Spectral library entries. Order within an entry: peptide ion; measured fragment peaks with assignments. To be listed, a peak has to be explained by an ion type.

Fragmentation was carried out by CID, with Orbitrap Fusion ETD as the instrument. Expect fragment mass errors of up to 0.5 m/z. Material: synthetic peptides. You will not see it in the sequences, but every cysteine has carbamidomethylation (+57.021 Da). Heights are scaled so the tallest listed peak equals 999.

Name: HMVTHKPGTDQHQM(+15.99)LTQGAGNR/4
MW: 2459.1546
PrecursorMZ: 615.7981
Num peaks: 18
269.11 93 b2
367.84 455 b6 2+
474.23 129 y5
546.26 53 y10 2+
552.76 248 b10 2+
576.55 539 y16 3+
578.28 112 a5
588.32 83 b5-H2O
602.31 137 y6
679.03 228 y12 2+
685.48 103 b12 2+
703.36 107 y7
731.63 345 y20 3+
734.36 178 b6
735.36 76 b6 iso1
775.29 207 y21 3+
815.51 67 y15 2+
864.13 999 y16 2+
Estimated probability: 0.99